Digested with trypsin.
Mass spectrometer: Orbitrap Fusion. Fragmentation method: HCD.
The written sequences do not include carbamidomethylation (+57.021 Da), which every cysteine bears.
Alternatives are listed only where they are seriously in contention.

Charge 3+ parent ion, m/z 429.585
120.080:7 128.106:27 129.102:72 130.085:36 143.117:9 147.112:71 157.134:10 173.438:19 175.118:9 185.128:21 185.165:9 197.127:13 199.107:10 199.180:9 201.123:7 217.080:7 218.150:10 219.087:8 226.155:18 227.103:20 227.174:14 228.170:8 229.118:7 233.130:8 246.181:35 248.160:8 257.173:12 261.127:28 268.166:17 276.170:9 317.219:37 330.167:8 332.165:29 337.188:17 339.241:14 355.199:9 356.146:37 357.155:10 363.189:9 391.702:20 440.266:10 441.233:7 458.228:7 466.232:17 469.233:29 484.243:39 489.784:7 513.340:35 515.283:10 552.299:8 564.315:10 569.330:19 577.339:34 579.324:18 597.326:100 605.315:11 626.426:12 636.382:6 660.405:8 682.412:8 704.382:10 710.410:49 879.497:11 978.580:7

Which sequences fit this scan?
KPEELLM(ox)LAVK
How sure: 99%

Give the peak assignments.
ion	m/z
y1	147.112
y2	246.181
y3	317.219
y5	577.339
b2	226.155
b3	355.199
b4	484.243
b5	597.326
b6	710.410
y1-18	129.102
y1-17	130.085
y2-18	228.170
y5-64	513.340
y6-64	626.426
b3-18	337.188
b4-18	466.232
a5	569.330
a6	682.412
internal-LA-28	157.134
internal-LA	185.128
internal-PE-28	199.107
internal-LL-28	199.180
internal-PE	227.103
internal-LL	227.174
internal-LM(ox)-28	233.130
internal-LM(ox)	261.127
internal-M(ox)LA	332.165
internal-PEE	356.146
internal-PEEL	469.233